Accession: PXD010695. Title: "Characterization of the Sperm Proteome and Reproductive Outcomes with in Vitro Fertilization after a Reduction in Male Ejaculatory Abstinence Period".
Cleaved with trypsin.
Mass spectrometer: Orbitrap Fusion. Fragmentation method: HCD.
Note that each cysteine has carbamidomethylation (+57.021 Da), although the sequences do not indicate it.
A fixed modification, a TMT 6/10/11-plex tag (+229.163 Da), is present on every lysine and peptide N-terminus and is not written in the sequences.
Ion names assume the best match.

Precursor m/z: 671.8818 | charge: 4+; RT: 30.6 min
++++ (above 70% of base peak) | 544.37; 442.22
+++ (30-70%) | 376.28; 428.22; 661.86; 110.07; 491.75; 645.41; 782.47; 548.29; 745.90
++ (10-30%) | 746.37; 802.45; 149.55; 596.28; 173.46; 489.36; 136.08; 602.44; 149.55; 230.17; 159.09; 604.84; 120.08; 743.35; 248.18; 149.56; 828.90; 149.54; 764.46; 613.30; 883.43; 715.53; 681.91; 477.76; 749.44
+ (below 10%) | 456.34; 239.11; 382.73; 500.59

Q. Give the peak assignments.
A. y1+ 376.28, y3+ 544.37, y4+ 645.41, y5+ 782.47, y10++ 681.91, b4+ 746.37, b5+ 883.43, b5++ 442.22, b6++ 491.75, b7++ 548.29, b8++ 604.84, b9++ 661.86, b11++ 745.90, b12++ 802.45, y5-H2O+ 764.46, y5-H2O++ 382.73, HT internal 239.11, imm H 110.07, imm W 159.09, tag ion 230.17

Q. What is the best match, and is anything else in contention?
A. QLCDHVLLNPAIWIHTPAK
Estimated confidence: 99%

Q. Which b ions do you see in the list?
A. b4, b5, b6, b7, b8, b9, b11 and b12.

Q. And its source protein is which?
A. Lipopolysaccharide-responsive and beige-like anchor protein (LRBA, P50851), residues 567 to 585.

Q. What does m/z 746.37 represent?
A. At m/z 746.37: b4+, corresponding to the first 4 residues (QLCD), charge 1+.

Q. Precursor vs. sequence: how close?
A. Theoretical m/z 671.8832; mass error -2.1 ppm.